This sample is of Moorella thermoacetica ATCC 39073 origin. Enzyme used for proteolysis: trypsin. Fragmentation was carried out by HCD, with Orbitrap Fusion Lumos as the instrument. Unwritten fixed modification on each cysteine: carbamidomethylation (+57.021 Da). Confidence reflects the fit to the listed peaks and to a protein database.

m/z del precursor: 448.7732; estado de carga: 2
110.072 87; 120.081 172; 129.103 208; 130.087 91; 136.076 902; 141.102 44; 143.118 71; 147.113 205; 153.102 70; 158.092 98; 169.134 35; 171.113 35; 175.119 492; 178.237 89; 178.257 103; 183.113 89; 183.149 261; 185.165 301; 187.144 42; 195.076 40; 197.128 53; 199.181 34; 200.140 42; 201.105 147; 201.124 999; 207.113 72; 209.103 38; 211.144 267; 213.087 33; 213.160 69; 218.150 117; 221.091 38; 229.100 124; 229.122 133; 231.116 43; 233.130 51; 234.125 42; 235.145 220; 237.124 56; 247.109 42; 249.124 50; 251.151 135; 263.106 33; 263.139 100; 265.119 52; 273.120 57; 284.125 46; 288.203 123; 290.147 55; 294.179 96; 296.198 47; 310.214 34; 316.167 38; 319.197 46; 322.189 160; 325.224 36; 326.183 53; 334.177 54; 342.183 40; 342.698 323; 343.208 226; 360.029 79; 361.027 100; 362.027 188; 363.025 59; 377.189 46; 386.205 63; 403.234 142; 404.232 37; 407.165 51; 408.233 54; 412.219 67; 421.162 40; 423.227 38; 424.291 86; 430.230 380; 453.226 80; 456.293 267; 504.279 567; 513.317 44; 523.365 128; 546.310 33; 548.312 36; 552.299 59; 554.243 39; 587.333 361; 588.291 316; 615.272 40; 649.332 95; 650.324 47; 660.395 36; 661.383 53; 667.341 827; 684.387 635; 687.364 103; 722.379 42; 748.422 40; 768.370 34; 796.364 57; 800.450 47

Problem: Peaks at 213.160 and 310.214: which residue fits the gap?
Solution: The step is 97.054; proline (P) has residue mass 97.053 and matches it.

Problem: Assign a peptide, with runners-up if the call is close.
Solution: VIPMLPAR
Confidence in the match: very strong, 98%

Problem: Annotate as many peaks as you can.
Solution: 158.09 y1-17, 175.12 y1, 185.17 a2, 213.16 b2, 310.21 b3, 326.18 y3-17, 342.18 internal-IPM, 342.70 y6(2+), 343.21 y3, 456.29 y4, 587.33 y5, 684.39 y6
Probable second peptide in the scan: KPVVVVEAVEFK, charge 3, m/z 448.60; its peaks: 147.11 y1, 294.18 y2, 325.22 b3, 423.23 y3, 424.29 b4, 523.37 b5